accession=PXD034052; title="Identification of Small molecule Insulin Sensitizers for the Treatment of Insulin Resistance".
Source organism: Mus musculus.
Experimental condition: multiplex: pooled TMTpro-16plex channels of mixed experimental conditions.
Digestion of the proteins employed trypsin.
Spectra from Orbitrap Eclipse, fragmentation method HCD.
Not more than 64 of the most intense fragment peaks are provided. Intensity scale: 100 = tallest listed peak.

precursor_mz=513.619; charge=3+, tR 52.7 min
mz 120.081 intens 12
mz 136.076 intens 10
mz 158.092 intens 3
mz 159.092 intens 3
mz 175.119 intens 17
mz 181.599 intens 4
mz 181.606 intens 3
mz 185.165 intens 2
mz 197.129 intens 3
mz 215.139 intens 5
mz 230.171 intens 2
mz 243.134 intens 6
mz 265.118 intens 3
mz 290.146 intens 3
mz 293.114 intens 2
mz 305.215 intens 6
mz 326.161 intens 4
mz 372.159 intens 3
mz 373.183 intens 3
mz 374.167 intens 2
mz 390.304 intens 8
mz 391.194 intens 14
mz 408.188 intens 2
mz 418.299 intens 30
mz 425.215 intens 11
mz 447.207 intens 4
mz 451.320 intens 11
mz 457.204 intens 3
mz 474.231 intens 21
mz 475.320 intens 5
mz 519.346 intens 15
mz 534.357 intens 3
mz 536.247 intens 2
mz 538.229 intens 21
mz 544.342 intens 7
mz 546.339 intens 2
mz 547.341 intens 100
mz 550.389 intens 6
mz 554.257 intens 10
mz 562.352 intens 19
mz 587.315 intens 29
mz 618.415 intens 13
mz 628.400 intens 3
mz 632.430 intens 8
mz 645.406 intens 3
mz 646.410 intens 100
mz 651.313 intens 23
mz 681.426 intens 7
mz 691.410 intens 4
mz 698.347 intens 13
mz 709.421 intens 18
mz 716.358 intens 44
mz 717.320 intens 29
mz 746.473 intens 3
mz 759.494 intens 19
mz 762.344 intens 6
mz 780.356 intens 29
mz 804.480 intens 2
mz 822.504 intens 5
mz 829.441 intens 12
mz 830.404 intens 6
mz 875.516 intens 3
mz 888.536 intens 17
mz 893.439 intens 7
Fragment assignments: 175.119 is y1 +R; 290.146 is y2 +D; 391.194 is y3 +T; 538.229 is y4 +M(+15.99); 651.313 is y5 +I; 326.161 is y5^2; 780.356 is y6 +E; 893.439 is y7 +I; 418.299 is b1 +(+304.21)-I; 547.341 is b2 +E; 646.410 is b3 +V; 759.494 is b4 +I; 888.536 is b5 +E; 158.092 is y1-NH3; 373.183 is y3-H2O; 374.167 is y3-NH3; 474.231 is y4-CH4SO; 587.315 is y5-CH4SO; 716.358 is y6-CH4SO; 762.344 is y6-H2O; 829.441 is y7-CH4SO; 628.400 is b3-H2O; 390.304 is a1; 519.346 is a2; 618.415 is a3; 215.139 is int. IE-CO; 243.134 is int. IE; 305.215 is cleaved tag
Best hit: (+304.21)-IEVIEIM(+15.99)TDR
Estimated probability: 99%
Also possible: none found
Mods: a TMTpro tag on the N-terminus and oxidation on M7
Monoisotopic mass: 1537.8346 Da
Matched intensity: 70%
Bond coverage: 9 of 9
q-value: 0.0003
Order not fixed by the main ion series: none